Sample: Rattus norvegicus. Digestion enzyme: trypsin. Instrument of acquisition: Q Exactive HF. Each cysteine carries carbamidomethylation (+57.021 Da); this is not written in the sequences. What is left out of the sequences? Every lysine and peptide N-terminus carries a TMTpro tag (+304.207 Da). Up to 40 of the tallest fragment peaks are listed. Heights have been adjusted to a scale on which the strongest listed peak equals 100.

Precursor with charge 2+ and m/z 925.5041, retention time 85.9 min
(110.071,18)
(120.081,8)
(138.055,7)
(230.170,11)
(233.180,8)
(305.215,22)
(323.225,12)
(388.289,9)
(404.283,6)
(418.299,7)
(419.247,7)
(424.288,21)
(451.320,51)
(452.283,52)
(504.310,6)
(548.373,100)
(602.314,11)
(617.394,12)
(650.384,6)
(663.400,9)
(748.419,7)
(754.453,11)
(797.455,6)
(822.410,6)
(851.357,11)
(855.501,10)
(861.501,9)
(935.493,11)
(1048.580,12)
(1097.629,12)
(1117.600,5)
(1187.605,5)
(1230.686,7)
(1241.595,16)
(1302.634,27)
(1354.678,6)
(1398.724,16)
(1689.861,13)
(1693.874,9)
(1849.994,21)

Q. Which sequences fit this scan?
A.
1. FPTFNFEDPK [high, 99%]

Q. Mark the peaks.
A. y1 451.320 | y2 548.373 | y3 663.400 | y9 1398.724 | b1 452.283 | b3 650.384 | b4 797.455 | b7 1187.605 | b8 1302.634 | a1 424.288 | precursor 1849.994 | imm. F 120.081 | cleaved tag 305.215